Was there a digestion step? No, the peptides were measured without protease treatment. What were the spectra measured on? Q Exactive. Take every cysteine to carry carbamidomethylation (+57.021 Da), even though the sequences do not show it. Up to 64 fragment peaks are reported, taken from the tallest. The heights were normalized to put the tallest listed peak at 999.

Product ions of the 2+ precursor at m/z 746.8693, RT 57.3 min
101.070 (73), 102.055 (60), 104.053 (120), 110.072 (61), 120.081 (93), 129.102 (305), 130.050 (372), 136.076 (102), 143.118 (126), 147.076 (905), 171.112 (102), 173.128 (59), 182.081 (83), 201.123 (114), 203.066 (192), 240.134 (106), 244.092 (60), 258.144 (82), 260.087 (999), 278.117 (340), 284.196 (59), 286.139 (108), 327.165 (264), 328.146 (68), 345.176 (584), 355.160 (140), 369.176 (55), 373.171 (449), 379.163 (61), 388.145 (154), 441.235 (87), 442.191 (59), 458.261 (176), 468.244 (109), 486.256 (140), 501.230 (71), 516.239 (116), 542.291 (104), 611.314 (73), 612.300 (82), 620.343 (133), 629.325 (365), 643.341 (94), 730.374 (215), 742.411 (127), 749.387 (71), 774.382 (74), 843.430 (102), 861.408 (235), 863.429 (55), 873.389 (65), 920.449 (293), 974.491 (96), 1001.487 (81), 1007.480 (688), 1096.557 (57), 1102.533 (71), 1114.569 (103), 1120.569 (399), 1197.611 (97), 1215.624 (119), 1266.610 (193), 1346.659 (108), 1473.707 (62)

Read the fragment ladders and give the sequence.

The precursor at m/z 746.8693 with charge 2+ has a neutral mass of 1491.724 Da.

Reading the y ions from the C-terminus, with water plus a proton (19.018) as the start:
y1 147.076: +128.058 = Q
y2 278.117: +131.041 = M
y3 379.163: +101.046 = T
y5 620.343: +241.180 = a gap that could be K + L/I
y6 749.387: +129.044 = E
y7 863.429: +114.042 = N
y8 920.449: +57.020 = G
y9 1007.480: +87.031 = S
y10 1120.569: +113.089 = L/I
From the last y ion to the whole peptide (MH+): 372.16 = perhaps W + W

b series, reading in from the N-terminus, initial value a proton (1.007):
b2 203.066: +202.059 = a gap that could be A + M, or D + S
b3 260.087: +57.021 = G
b4 373.171: +113.084 = L/I
b5 486.256: +113.085 = L/I
b 873.389: +387.133 = a gap (residues unknown)
b 1001.487: +128.098 = K
b 1114.569: +113.082 = L/I
b 1215.624: +101.055 = T
b 1346.659: +131.035 = M
Taking water and the last b ion from MH+ leaves 128.06 = Q

Partial sequence: [202.059]GLLSGNEKLTMQ. I and L are not distinguished.

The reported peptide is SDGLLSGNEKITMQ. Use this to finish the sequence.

- SD: calculated 202.059, observed 202.059
The whole peptide comes to 1491.724 Da, against 1491.724 measured.

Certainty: 0.99
Peaks accounted for: 101.070 imm Q, 102.055 imm E, 104.053 imm M, 130.050 y1-NH3, 143.118 int. GL-CO, 147.076 y1, 171.112 int. GL, 173.128 int. LS-CO, 201.123 int. LS, 203.066 b2, 240.134 int. EK-H2O, 244.092 int. NE, 258.144 int. EK, 260.087 b3, 278.117 y2, 284.196 int. GLL, 286.139 int. DGL, 345.176 a4, 355.160 b4-H2O, 373.171 b4, 379.163 y3, 388.145 int. SGNE, 458.261 a5, 468.244 b5-H2O, 486.256 b5, 612.300 b7-H2O, 620.343 y5, 749.387 y6, 863.429 y7, 873.389 b9, 920.449 y8, 1001.487 b10, 1007.480 y9, 1096.557 b11-H2O, 1114.569 b11, 1120.569 y10, 1197.611 b12-H2O, 1215.624 b12, 1346.659 b13